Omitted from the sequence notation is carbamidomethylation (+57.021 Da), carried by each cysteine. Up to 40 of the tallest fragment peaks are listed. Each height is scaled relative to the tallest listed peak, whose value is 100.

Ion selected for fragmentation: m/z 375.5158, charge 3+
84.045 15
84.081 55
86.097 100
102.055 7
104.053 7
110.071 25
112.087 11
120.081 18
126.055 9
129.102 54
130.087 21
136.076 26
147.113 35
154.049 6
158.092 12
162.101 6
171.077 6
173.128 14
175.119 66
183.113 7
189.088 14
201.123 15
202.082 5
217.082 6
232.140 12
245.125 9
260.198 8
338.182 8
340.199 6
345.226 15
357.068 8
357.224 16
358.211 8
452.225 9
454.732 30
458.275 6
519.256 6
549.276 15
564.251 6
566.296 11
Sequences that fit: {"SEYREDLGR": "very strong, 99%"}
Theoretical neutral mass: 1123.5258 Da; Intensity explained: 45%; Bond coverage: 5 of 8; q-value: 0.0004; From protein: AP-2 complex subunit alpha (DPMN_008037, A0A9D4MXL7); Protein positions: 756-764; Neutral mass: 1123.526 Da
Fragment annotation:
84.045 → E-H2O immonium
86.097 → L/I immonium
102.055 → E immonium
112.087 → R-NH3 immonium
136.076 → Y immonium
158.092 → y1-NH3
175.119 → y1
189.088 → a2
217.082 → b2
232.140 → y2
345.226 → y3
454.732 → y7++
519.256 → y8++

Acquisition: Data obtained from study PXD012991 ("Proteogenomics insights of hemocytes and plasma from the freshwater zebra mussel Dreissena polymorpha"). The biological source of the sample is Dreissena polymorpha. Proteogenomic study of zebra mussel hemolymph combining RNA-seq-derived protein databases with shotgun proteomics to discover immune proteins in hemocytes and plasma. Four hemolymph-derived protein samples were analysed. The sample was digested using trypsin. For these measurements the instrument was Q Exactive.